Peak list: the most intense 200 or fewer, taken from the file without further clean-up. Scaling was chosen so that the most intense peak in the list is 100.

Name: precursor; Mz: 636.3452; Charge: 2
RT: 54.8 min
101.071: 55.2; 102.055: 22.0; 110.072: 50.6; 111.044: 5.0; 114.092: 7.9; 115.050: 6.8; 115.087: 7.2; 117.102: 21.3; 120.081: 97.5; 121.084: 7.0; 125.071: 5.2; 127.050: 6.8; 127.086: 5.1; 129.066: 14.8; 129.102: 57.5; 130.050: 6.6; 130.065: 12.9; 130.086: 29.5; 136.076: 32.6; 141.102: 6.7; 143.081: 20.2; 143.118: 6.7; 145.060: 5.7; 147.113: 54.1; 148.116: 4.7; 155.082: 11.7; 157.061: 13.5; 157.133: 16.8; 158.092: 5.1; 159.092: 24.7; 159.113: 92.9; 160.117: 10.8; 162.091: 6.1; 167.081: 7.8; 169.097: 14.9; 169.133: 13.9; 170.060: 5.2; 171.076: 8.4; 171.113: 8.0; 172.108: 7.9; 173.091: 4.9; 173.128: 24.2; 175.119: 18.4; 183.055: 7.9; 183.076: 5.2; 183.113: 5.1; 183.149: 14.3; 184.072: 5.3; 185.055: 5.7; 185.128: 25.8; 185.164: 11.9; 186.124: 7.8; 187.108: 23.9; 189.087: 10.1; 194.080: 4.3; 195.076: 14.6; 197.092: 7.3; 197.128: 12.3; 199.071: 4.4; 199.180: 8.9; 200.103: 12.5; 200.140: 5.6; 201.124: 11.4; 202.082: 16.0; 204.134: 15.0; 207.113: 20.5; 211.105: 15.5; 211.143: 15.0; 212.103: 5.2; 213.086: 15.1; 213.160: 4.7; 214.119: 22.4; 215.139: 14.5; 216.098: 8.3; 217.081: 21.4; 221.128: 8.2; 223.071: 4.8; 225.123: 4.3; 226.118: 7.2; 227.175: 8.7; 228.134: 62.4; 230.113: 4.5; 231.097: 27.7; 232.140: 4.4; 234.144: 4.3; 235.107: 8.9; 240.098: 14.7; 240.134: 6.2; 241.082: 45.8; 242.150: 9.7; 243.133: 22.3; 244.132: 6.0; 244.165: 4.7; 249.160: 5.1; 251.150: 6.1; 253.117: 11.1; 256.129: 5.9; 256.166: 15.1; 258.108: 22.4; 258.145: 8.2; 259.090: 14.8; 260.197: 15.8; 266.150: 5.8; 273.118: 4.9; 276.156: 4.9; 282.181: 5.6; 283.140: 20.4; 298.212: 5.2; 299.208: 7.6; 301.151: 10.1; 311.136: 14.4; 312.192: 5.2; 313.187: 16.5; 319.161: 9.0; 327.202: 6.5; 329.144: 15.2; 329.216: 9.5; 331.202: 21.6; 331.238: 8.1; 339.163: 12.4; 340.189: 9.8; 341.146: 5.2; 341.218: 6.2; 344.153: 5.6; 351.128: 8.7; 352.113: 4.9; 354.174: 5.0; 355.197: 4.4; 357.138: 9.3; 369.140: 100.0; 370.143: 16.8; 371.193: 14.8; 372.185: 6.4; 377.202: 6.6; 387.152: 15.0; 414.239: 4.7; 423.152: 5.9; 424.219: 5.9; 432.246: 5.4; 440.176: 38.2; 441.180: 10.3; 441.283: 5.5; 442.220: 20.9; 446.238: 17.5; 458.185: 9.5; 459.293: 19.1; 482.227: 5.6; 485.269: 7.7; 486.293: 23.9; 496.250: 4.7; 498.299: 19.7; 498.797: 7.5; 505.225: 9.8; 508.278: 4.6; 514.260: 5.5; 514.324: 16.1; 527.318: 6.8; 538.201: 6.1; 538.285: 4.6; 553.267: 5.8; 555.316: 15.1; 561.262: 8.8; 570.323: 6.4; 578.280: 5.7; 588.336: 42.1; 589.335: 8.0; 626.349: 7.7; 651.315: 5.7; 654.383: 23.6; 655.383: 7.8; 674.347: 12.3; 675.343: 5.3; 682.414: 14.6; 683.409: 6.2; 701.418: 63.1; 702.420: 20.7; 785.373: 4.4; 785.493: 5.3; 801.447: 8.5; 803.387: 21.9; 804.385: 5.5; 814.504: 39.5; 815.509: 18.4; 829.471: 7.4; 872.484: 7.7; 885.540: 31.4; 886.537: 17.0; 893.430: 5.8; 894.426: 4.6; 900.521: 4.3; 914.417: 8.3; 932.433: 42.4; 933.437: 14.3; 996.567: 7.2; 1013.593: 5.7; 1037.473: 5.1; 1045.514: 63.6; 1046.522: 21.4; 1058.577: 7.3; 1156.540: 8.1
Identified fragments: 147.113 (y1), 260.197 (y2), 331.238 (y3), 459.293 (y4), 588.336 (y5), 701.418 (y6), 814.504 (y7), 885.540 (y8), 1013.593 (y9), 259.090 (b2), 387.152 (b3), 458.185 (b4), 129.102 (y1-H2O), 130.086 (y1-NH3), 441.283 (y4-H2O), 570.323 (y5-H2O), 683.409 (y6-H2O), 996.567 (y9-NH3), 498.299 (y9-H2O++), 241.082 (b2-H2O), 369.140 (b3-H2O), 440.176 (b4-H2O), 553.267 (b5-H2O), 102.055 (a1), 231.097 (a2), 298.212 (int ALL), 311.136 (int EQA-H2O), 313.187 (int QAL), 329.144 (int EQA), 371.193 (int LEQ), 101.071 (imm. Q), 148.116 (y1 iso1), 370.143 (b3-H2O iso1), 441.180 (b4-H2O iso1), 498.797 (y9-H2O++ iso1), 589.335 (y5 iso1), 702.420 (y6 iso1), 815.509 (y7 iso1), 886.537 (y8 iso1)
Ranked matches:
  EEQALLEQAIK [99%]
Molecular formula: C55H94N14O20 | Monoisotopic mass: 1270.6769 Da | Explained intensity: 32% | Species: Drosophila melanogaster | Observed mass: 1270.676 Da

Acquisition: Organism of origin: Drosophila melanogaster. The protease here was trypsin. Which instrument and fragmentation? Q Exactive and HCD.